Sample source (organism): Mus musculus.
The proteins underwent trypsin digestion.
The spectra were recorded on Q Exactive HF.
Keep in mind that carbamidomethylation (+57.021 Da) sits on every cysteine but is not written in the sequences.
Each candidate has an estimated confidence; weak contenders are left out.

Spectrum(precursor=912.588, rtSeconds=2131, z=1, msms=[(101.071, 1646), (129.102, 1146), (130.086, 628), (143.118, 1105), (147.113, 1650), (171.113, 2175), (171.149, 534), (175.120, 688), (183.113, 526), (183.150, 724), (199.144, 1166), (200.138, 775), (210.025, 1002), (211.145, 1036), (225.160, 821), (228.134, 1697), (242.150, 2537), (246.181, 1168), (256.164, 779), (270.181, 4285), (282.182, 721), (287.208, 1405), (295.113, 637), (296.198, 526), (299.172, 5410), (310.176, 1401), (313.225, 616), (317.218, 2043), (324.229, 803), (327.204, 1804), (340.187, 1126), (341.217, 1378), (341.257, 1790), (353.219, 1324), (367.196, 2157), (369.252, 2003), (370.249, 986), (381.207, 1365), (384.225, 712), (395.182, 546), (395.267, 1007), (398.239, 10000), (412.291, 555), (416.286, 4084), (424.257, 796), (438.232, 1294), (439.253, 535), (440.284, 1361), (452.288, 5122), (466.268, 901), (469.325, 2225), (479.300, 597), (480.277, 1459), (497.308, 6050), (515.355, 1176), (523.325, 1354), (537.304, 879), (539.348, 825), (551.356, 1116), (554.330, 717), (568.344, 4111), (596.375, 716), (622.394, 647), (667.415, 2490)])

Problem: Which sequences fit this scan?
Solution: VGLQVVAVK
Confidence in the match: 99%
Alternatives: none in contention

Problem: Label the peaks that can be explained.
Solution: Q immonium 101.071 | a2 129.102 | y1 147.113 | y2 246.181 | b3 270.181 | GLQ internal 299.172 | y3 317.218 | QVV internal 327.204 | LQV internal 341.217 | VVAV internal 369.252 | b4 398.239 | y4 416.286 | LQVV internal 440.284 | b5-H2O 479.300 | b5-NH3 480.277 | b5 497.308 | y5 515.355 | b6 596.375 | b7 667.415

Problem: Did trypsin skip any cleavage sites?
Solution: No, none.

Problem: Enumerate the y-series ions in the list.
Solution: y1, y2, y3, y4 and y5.